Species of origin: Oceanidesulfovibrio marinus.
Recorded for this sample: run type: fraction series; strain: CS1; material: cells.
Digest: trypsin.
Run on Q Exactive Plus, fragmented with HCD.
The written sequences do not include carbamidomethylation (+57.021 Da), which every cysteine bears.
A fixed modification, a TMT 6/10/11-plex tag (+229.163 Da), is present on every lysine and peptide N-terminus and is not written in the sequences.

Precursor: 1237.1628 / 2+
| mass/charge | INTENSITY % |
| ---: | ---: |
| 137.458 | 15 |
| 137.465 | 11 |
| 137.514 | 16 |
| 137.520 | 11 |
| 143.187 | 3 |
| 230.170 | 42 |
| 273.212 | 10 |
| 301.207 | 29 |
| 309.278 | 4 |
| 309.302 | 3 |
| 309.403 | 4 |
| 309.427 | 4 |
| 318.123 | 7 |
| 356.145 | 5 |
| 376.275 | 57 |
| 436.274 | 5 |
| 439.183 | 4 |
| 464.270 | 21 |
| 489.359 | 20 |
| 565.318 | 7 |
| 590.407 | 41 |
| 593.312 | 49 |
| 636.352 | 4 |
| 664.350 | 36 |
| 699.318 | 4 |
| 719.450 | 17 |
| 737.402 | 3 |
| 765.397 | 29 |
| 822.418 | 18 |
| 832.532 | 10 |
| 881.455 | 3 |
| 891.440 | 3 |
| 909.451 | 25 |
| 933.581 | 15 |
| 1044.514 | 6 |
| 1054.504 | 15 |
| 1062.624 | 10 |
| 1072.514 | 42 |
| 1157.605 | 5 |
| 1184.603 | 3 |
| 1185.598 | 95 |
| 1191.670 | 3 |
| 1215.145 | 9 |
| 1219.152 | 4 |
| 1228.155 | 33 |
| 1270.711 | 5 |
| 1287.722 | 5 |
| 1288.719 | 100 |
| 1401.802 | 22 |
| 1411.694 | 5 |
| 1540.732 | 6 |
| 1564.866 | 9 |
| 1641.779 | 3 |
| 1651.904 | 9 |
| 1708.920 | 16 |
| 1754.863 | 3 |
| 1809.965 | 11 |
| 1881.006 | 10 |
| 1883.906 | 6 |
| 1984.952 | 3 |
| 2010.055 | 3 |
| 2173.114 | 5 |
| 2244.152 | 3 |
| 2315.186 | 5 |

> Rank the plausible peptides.
AYEATGSYLPEETLETLK, secure

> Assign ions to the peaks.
{"376.275": "y1", "489.359": "y2", "590.407": "y3", "719.450": "y4", "832.532": "y5", "933.581": "y6", "1062.624": "y7", "1191.670": "y8", "1288.719": "y9", "1401.802": "y10", "1564.866": "y11", "1651.904": "y12", "1708.920": "y13", "1809.965": "y14", "1881.006": "y15", "2010.055": "y16", "2173.114": "y17", "301.207": "b1", "464.270": "b2", "593.312": "b3", "664.350": "b4", "765.397": "b5", "822.418": "b6", "909.451": "b7", "1072.514": "b8", "1185.598": "b9", "1411.694": "b11", "1540.732": "b12", "1641.779": "b13", "1754.863": "b14", "1883.906": "b15", "1984.952": "b16", "1270.711": "y9-18", "636.352": "y9-17^2+", "891.440": "b7-18", "1054.504": "b8-18", "273.212": "a1", "436.274": "a2", "565.318": "a3", "737.402": "a5", "881.455": "a7", "1044.514": "a8", "1157.605": "a9", "1228.155": "p-18^2+", "356.145": "int(PEE)", "699.318": "int(PEETLE)", "230.170": "tag ion"}

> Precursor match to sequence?
Since the calculated m/z is 1237.1593, the error works out to +2.8 ppm.